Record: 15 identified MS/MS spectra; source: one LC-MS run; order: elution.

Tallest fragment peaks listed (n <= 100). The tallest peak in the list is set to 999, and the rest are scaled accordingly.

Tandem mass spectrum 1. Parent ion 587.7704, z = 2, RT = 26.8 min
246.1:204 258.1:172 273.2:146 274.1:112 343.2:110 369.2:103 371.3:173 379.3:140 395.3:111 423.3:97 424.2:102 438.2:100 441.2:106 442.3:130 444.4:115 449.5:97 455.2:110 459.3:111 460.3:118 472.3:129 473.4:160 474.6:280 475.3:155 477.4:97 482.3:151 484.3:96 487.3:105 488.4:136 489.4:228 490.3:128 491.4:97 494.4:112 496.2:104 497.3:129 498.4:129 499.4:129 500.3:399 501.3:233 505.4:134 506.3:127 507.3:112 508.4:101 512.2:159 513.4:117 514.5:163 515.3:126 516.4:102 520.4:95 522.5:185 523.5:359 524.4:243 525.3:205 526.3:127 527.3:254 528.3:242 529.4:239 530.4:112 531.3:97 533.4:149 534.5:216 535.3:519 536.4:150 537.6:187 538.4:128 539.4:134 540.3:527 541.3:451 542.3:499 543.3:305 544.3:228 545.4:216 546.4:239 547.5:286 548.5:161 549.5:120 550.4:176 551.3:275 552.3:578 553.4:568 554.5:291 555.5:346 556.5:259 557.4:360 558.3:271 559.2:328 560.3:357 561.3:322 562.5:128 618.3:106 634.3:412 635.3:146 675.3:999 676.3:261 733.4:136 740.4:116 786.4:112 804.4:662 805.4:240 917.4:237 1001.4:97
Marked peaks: {"y(4)": 489.4, "y(5) +E": 618.3, "y(6) +G": 675.3, "y(7) +E": 804.4, "y(8) +I": 917.4, "y(10)(2+) +AE": 559.2, "b(3) +GAE": 258.1, "b(4) +I": 371.3, "b(5) +E": 500.3, "b(6) +G": 557.4, "b(5)-18": 482.3, "a(4)": 343.2, "y(6)+i": 676.3, "y(7)+i": 805.4}
Best match: GAEIEGENAER
Reliability: confident, 99%

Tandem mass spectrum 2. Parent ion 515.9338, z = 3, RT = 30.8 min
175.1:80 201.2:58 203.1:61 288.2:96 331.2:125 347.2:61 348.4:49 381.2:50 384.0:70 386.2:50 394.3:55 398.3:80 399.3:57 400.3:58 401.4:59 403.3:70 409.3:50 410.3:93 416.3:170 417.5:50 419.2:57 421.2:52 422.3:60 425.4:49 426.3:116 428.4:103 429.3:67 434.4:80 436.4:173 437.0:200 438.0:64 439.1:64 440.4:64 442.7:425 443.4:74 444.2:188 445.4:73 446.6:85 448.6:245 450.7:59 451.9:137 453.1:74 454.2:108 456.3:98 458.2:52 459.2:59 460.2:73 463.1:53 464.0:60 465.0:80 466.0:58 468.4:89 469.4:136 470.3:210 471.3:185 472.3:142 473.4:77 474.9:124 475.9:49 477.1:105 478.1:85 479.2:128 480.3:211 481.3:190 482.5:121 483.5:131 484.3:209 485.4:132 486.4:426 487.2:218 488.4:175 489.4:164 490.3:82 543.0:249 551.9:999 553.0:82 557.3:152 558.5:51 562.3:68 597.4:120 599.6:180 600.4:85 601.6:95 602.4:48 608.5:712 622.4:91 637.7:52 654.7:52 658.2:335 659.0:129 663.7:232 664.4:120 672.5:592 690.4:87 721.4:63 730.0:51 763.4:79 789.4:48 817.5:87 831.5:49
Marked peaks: {"y(3) +ATR": 347.2, "y(5) +NT": 562.3, "y(6) +K": 690.4, "y(7)(2+) +D": 403.3, "y(10)(2+) +LPS": 551.9, "y(11)(2+) +I": 608.5, "y(12)(2+) +Q": 672.5, "y(13)(2+) +D": 730.0, "b(2) +SD": 203.1, "b(3) +Q": 331.2, "b(4) +I": 444.2, "b(5) +L": 557.3, "y(9)-18(2+)": 486.4, "b(4)-18": 426.3, "y(1) or a(2)": 175.1, "b(4)+i": 445.4, "b(5)+i": 558.5}
Best match: SDQILPSDKNTATR
Reliability: confident, 99%

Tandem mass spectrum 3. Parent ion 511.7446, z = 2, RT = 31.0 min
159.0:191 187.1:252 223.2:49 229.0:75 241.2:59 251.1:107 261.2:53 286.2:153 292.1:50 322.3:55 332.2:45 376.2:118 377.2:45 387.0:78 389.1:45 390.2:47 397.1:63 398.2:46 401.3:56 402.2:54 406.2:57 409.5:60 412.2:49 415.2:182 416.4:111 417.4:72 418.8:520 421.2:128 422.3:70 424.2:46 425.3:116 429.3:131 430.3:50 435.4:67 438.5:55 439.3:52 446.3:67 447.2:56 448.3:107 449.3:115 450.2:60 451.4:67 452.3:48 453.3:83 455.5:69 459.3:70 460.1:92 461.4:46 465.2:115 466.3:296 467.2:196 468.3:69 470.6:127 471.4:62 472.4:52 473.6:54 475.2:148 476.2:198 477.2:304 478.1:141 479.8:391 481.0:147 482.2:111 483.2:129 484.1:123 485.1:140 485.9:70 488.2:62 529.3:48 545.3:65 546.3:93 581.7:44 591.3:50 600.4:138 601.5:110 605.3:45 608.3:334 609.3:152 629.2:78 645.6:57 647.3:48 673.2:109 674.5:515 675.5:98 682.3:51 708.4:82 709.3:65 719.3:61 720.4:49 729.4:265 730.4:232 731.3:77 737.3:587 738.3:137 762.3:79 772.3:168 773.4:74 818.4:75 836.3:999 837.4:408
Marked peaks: {"y(2) +NK": 261.2, "y(3) +D": 376.2, "y(4) +T": 477.2, "y(5) +M": 608.3, "y(6) +E": 737.3, "y(7) +V": 836.3, "y(7)(2+)": 418.8, "b(2) +SV": 187.1, "b(3) +V": 286.2, "b(4) +E": 415.2, "b(5) +M": 546.3, "b(6) +T": 647.3, "b(7) +D": 762.3, "y(4)-17": 460.1, "y(6)-18": 719.3, "y(7)-18": 818.4, "b(4)-18": 397.1, "b(6)-18": 629.2, "a(2)": 159.0, "y(5)+i": 609.3, "y(6)+i": 738.3, "y(7)+i": 837.4}
Best match: SVVEMTDNK
Reliability: confident, 99%

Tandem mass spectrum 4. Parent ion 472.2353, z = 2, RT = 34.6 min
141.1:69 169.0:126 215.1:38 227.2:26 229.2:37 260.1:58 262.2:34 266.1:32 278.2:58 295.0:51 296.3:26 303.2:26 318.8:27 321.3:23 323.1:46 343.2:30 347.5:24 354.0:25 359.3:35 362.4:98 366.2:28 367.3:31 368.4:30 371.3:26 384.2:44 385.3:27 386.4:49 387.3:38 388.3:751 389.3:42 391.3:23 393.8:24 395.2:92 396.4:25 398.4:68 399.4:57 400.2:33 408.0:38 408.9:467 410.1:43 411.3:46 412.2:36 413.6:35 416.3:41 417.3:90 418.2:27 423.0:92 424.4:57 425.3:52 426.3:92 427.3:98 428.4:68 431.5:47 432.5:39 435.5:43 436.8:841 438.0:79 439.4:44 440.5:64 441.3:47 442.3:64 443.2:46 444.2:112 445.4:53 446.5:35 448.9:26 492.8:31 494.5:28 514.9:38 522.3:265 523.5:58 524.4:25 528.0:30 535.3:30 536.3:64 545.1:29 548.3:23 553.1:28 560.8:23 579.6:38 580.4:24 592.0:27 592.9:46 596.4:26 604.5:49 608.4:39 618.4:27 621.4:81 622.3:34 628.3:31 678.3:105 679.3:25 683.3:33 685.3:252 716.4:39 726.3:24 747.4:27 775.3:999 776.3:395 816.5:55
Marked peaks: {"y(2) +SR": 262.2, "y(5) +PDF": 621.4, "y(6) +G": 678.3, "y(7) +P": 775.3, "y(7)(2+)": 388.3, "y(8)(2+) +P": 436.8, "b(2) +AP": 169.0, "b(3) +P": 266.1, "b(4) +G": 323.1, "b(6) +PD": 535.3, "a(2)": 141.1, "y(5)+i": 622.3, "y(6)+i": 679.3, "y(7)+i": 776.3}
Best match: APPGPDFSR
Reliability: confident, 99%

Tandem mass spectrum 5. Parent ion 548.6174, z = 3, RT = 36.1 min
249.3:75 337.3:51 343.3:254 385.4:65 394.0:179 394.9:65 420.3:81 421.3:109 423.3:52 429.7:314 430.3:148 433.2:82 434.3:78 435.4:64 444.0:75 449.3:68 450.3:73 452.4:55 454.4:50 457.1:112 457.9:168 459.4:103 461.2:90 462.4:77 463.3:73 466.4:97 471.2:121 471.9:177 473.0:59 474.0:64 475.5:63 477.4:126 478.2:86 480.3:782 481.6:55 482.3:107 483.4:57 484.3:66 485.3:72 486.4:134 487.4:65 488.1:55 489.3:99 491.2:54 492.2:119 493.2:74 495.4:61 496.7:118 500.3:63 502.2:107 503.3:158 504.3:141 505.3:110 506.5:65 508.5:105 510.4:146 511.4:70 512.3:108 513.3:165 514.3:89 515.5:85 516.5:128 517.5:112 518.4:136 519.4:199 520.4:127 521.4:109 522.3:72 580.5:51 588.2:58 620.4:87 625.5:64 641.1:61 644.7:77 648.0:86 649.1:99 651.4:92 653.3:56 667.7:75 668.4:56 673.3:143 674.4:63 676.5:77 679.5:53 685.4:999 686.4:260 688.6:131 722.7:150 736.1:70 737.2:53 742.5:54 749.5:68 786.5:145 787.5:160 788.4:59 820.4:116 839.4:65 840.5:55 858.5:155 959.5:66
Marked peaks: {"y(4)": 459.4, "y(6) +PE": 685.4, "y(6)(2+)": 343.3, "y(7) +T": 786.5, "y(7)(2+)": 394.0, "y(9)(2+) +NA": 486.4, "b(4)": 423.3, "b(5) +S": 510.4, "b(7) +YN": 787.5, "b(8) +A": 858.5, "b(9) +T": 959.5, "b(9)(2+)": 480.3, "b(14)(2+)": 749.5, "y(6)-17": 668.4, "a(5)": 482.3, "b(8)(2+) or y(8)(2+)": 429.7, "y(6)+i": 686.4, "b(7)+i": 788.4}
Best match: HLATSYNATPELAQK
Reliability: confident, 99%

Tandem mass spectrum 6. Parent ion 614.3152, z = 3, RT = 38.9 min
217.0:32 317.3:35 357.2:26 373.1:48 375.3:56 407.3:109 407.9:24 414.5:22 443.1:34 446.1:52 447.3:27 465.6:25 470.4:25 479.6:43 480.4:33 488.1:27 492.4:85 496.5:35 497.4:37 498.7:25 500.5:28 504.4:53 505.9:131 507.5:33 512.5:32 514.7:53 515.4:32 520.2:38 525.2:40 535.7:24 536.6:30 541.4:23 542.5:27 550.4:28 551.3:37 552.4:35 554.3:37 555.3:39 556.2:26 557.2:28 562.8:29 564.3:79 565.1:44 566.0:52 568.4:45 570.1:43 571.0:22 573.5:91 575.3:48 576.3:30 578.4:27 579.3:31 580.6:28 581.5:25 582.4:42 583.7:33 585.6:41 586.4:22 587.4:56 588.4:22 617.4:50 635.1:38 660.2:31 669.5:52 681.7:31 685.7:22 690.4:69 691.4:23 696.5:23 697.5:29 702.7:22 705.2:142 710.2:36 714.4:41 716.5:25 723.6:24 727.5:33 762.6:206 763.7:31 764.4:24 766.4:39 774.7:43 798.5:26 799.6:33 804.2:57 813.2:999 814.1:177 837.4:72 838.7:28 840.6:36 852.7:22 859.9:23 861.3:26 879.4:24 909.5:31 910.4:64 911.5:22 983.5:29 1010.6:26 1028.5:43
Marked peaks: {"y(5)": 617.4, "y(6) +V": 716.5, "y(7)(2+) +P": 407.3, "y(13)(2+)": 705.2, "y(14)(2+) +D": 762.6, "y(15)(2+) +T": 813.2, "b(10)": 1028.5, "b(10)-18(2+)": 505.9}
Best match: SETDARPAEAPVLVEEK
Reliability: confident, 99%

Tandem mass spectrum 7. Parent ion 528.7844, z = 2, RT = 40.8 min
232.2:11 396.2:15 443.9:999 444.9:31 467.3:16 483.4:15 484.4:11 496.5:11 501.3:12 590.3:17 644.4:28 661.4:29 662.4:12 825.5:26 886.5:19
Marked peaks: {"y(2) +GR": 232.2, "y(6)": 661.4, "y(9)(2+) +PGA": 443.9, "b(5)": 396.2, "b(6) +A": 467.3, "b(9) +C(cam)VV": 825.5, "y(6)-17": 644.4, "y(6)+i": 662.4}
Best match: GLPGAAC(cam)VVGR
Reliability: fairly confident, 90%

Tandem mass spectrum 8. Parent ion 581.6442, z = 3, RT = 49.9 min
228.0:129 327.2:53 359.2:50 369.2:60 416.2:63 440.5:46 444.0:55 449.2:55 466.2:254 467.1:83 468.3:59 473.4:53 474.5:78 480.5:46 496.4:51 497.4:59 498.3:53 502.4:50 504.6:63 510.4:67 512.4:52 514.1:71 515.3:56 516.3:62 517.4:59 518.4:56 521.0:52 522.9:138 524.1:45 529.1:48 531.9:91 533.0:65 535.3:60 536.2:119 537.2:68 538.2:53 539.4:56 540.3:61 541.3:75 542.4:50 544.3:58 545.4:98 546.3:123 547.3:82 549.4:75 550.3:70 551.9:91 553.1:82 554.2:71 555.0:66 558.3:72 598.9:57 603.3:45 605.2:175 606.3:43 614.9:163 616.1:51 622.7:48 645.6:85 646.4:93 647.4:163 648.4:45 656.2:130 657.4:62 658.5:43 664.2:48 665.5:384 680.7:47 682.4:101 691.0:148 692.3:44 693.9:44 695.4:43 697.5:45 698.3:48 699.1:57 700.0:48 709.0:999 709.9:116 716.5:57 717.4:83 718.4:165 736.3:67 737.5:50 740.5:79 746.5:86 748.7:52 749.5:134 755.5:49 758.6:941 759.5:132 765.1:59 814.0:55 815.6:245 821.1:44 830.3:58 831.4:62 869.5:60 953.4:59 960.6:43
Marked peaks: {"y(3) +ALR": 359.2, "y(5) +AD": 545.4, "y(6) +H": 682.4, "y(9)(2+) +FTN": 522.9, "y(11)(2+) +LA": 614.9, "y(12)(2+) +T": 665.5, "y(13)(2+) +S": 709.0, "y(14)(2+) +V": 758.6, "y(15)(2+) +N": 815.6, "b(2) +IN": 228.0, "b(3) +V": 327.2, "y(14)-18(2+)": 749.5}
Best match: INVSTLAFTNHADALR
Reliability: confident, 99%

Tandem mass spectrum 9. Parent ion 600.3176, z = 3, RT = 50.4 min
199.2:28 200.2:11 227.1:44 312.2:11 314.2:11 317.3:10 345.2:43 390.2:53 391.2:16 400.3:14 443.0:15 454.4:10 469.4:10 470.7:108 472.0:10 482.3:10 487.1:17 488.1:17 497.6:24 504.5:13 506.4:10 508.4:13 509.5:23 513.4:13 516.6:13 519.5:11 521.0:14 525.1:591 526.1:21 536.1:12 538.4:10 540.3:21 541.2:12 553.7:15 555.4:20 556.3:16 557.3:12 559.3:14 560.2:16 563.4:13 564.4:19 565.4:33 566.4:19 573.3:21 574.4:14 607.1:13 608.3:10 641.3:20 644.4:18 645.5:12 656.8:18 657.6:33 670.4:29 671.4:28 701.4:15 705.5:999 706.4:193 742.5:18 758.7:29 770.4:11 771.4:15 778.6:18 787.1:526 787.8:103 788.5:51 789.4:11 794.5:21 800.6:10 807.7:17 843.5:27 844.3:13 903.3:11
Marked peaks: {"y(5)": 573.3, "y(6) +P": 670.4, "y(8)(2+) +WH": 497.6, "y(12)(2+)": 705.5, "y(12)(3+)": 470.7, "y(13)(2+) +Y": 787.1, "y(13)(3+)": 525.1, "y(14)(2+) +L": 843.5, "b(2) +LL": 227.1, "b(3) +Y": 390.2, "b(9)(2+)": 565.4, "b(7)-18": 788.5, "a(2)": 199.2, "b(3)+i": 391.2, "b(7)-18+i": 789.4}
Best match: LLYPVGYWHPAAQQR
Reliability: confident, 99%

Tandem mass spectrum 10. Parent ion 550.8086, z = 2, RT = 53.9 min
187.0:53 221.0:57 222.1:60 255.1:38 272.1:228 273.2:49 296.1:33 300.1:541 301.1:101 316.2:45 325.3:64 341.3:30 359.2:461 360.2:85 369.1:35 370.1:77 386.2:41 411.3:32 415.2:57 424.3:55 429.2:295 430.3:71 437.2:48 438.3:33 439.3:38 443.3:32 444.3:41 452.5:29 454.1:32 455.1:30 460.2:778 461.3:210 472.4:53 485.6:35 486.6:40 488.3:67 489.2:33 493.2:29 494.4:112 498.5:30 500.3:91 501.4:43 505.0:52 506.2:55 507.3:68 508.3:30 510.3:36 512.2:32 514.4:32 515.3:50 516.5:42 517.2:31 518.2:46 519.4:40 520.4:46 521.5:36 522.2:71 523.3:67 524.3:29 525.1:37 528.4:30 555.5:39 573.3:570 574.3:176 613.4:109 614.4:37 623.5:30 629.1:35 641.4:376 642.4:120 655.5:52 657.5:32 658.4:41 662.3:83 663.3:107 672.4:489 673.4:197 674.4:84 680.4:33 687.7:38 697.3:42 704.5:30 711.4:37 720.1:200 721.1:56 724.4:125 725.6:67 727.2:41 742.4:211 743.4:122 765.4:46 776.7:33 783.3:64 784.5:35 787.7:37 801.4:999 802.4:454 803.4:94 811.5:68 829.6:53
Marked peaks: {"y(3) +SPR": 359.2, "y(4) +T": 460.2, "y(5) +L": 573.3, "y(6) +V": 672.4, "y(7) +E": 801.4, "y(8)(2+) +W": 494.4, "b(2) +LW": 300.1, "b(3) +E": 429.2, "b(4) +V": 528.4, "b(5) +L": 641.4, "b(6) +T": 742.4, "y(2)-17": 255.1, "b(3)-18": 411.3, "b(4)-18": 510.3, "b(6)-18": 724.4, "a(4)": 500.3, "y(2) or a(2)": 272.1, "y(3)+i": 360.2, "b(3)+i": 430.3, "y(4)+i": 461.3, "y(5)+i": 574.3, "b(5)+i": 642.4, "y(6)+i": 673.4, "b(6)+i": 743.4, "y(7)+i": 802.4}
Best match: LWEVLTSPR
Reliability: confident, 99%

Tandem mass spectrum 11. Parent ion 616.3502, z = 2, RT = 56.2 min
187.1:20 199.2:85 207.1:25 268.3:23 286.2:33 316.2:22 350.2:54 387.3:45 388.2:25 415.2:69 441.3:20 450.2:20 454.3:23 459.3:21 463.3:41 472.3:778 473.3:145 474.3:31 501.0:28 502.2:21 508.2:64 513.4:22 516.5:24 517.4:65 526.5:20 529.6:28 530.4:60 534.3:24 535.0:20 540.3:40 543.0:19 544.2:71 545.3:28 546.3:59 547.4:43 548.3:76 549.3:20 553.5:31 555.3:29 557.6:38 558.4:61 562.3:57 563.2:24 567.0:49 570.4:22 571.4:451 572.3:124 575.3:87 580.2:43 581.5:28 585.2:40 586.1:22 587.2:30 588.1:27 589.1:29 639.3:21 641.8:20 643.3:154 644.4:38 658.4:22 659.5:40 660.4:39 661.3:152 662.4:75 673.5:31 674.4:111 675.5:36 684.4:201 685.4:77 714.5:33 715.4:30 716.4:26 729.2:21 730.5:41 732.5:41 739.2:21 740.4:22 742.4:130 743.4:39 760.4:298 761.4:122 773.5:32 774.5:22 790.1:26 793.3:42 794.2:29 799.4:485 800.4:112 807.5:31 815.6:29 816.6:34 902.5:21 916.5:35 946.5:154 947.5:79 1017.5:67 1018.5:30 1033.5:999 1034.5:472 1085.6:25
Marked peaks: {"y(4)": 472.3, "y(5) +V": 571.4, "y(6) +I": 684.4, "y(7) +D": 799.4, "y(8) +F": 946.5, "y(9) +S": 1033.5, "b(2) +VV": 199.2, "b(3) +S": 286.2, "b(5) +FD": 548.3, "b(6) +I": 661.3, "b(7) +V": 760.4, "b(10) +PVE": 1085.6, "b(4)-18": 415.2, "b(6)-18": 643.3, "b(7)-18": 742.4, "y(4)+i": 473.3, "b(5)+i": 549.3, "y(5)+i": 572.3, "b(6)-18+i": 644.4, "b(6)+i": 662.4, "y(6)+i": 685.4, "b(7)-18+i": 743.4, "b(7)+i": 761.4, "y(7)+i": 800.4, "y(8)+i": 947.5, "y(9)+i": 1034.5}
Best match: VVSFDIVPVEK
Reliability: confident, 99%

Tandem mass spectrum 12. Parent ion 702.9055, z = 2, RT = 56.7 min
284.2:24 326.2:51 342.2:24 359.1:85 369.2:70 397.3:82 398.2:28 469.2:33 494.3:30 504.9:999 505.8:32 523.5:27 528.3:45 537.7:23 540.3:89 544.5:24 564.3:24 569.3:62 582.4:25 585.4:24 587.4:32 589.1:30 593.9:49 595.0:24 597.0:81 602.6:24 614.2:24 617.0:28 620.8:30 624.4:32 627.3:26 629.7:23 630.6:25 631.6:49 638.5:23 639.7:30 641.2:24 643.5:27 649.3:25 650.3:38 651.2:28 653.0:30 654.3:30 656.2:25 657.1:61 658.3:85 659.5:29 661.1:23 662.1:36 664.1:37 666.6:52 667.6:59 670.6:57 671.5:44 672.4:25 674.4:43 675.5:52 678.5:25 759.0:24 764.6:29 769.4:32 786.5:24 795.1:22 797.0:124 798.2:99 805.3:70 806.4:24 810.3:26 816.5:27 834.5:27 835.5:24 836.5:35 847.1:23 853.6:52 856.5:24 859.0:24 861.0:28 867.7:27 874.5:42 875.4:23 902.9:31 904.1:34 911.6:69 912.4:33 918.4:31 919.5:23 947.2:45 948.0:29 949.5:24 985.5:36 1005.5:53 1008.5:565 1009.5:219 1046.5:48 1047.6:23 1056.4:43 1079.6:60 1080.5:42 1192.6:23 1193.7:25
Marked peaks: {"y(3) +PSR": 359.1, "y(5) +PI": 569.3, "y(8) +PMN": 911.6, "y(9) +P": 1008.5, "y(9)(2+)": 504.9, "y(10) +A": 1079.6, "y(10)(2+)": 540.3, "y(11) +L": 1192.6, "y(11)(2+)": 597.0, "b(3) +LVL": 326.2, "b(4) +A": 397.3, "b(5) +P": 494.3, "b(8) +PMN": 836.5, "b(10) +PI": 1046.5, "b(4)+i": 398.2, "y(8)+i": 912.4, "y(9)+i": 1009.5, "b(10)+i": 1047.6, "y(10)+i": 1080.5}
Best match: LVLAPPMNPIPSR
Reliability: confident, 99%

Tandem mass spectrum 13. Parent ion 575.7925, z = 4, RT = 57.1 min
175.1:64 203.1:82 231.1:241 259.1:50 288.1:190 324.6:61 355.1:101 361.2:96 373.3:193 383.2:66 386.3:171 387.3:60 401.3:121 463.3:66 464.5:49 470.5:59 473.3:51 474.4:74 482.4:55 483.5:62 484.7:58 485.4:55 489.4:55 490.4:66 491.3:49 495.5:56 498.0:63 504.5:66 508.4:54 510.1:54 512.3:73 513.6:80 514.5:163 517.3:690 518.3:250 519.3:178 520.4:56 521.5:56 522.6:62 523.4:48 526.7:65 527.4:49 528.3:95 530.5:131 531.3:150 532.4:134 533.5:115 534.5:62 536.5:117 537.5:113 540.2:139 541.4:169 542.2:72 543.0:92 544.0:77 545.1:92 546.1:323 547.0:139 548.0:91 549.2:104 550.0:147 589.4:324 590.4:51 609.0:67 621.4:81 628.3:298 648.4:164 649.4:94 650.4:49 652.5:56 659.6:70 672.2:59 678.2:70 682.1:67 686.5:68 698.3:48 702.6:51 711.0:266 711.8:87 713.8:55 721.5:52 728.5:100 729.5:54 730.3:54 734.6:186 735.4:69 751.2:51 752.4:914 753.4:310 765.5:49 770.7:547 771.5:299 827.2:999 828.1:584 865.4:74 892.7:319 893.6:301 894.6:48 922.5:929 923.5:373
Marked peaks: {"y(1) +R": 175.1, "y(3) +NP": 386.3, "y(4) +M": 517.3, "y(5) +M": 648.4, "y(9)(2+)": 545.1, "y(17)(3+)": 711.0, "y(18)(3+) +A": 734.6, "b(13)(2+)": 770.7, "b(14)(2+) +L": 827.2, "b(15)(2+) +M": 892.7, "b(9)-18(2+)": 541.4, "y(3)+i": 387.3, "y(4)+i": 518.3}
Best match: VADQEREDRLVLDLMMNPR
Reliability: confident, 99%

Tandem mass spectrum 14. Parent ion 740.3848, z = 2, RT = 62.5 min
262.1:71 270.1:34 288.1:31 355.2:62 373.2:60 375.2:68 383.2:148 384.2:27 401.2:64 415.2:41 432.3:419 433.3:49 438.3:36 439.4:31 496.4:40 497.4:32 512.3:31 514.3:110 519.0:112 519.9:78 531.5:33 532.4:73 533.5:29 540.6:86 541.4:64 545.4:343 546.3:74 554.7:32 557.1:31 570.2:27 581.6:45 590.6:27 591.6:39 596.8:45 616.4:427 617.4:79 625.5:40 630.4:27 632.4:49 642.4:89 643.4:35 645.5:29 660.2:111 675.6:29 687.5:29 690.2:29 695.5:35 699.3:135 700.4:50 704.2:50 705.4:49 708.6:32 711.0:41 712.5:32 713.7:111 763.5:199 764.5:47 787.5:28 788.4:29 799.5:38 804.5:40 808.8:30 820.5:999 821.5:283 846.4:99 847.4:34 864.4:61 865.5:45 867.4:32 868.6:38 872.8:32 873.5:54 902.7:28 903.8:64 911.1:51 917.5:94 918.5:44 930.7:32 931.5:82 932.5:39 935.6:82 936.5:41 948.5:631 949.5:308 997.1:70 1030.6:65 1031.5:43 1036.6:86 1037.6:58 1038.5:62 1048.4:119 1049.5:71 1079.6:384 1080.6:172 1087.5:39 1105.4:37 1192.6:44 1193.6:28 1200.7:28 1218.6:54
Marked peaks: {"y(2) +SR": 262.1, "y(3) +L": 375.2, "y(4) +G": 432.3, "y(5) +L": 545.4, "y(6) +A": 616.4, "y(7) +F": 763.5, "y(8) +G": 820.5, "y(9) +Q": 948.5, "y(10) +M": 1079.6, "y(10)(2+)": 540.6, "b(3) +ESA": 288.1, "b(4) +L": 401.2, "b(6) +MQ": 660.2, "b(8) +GF": 864.4, "b(9) +A": 935.6, "b(10) +L": 1048.4, "b(12) +GL": 1218.6, "y(4)-17": 415.2, "y(9)-17": 931.5, "b(3)-18": 270.1, "b(4)-18": 383.2, "b(5)-18": 514.3, "b(6)-18": 642.4, "b(7)-18": 699.3, "b(8)-18": 846.4, "b(9)-18": 917.5, "b(10)-18": 1030.6, "b(11)-18": 1087.5, "b(12)-18": 1200.7, "a(4)": 373.2, "b(4)-18+i": 384.2, "y(4)+i": 433.3, "y(5)+i": 546.3, "y(6)+i": 617.4, "b(7)-18+i": 700.4, "y(7)+i": 764.5, "y(8)+i": 821.5, "y(9)-17+i": 932.5, "b(9)+i": 936.5, "y(9)+i": 949.5, "b(10)+i": 1049.5, "y(10)+i": 1080.6}
Best match: ESALMQGFALGLSR
Reliability: confident, 99%

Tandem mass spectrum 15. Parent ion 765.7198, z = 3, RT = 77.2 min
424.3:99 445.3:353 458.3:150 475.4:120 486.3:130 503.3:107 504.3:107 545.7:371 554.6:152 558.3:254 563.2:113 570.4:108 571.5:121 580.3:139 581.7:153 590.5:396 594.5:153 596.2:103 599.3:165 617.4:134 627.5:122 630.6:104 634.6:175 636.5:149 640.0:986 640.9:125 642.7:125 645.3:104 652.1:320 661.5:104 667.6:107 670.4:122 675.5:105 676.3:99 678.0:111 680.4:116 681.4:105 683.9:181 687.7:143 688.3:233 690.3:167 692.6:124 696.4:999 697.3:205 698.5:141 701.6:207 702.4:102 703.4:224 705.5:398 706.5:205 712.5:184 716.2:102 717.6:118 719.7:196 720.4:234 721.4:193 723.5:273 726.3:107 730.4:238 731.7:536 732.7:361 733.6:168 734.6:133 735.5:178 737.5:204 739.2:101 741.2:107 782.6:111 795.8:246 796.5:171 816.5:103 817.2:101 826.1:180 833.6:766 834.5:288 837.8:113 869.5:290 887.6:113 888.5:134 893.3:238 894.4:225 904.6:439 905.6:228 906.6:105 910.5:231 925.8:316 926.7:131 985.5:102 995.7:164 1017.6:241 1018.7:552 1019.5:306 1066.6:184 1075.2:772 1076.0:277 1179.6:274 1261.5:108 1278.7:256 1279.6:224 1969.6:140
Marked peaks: {"y(4)": 445.3, "y(5) +L": 558.3, "y(6) +F": 705.5, "y(8) +AG": 833.6, "y(9) +A": 904.6, "y(10) +I": 1017.6, "y(12)(2+) +AV": 594.5, "b(5)": 652.1, "b(7) +IQ": 893.3, "b(11)": 1179.6, "b(11)(2+)": 590.5, "b(12) +V": 1278.7, "b(12)(2+)": 640.0, "b(13)(2+) +I": 696.4, "b(14)(2+) +A": 731.7, "b(16)(2+) +AG": 795.8, "b(17)(2+) +F": 869.5, "b(18)(2+) +L": 925.8, "b(20)(2+) +NA": 1018.7, "b(21)(2+) +I": 1075.2, "y(8)-17": 816.5, "y(9)-17": 887.6, "y(6)+i": 706.5, "y(8)+i": 834.5, "y(9)+i": 905.6, "b(12)+i": 1279.6}
Best match: C(cam)FNDDIQGTGAVIAAGFLNAIK
Reliability: fairly confident, 90%

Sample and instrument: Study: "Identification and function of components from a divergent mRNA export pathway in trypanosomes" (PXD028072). The biological material was derived from Trypanosoma cruzi Dm28c. Recorded for this sample: strain: Dm28c; genotype: wild type. For digestion, trypsin was used. Source instrument: LTQ Orbitrap XL ETD. Expect fragment mass errors of up to 0.5 m/z.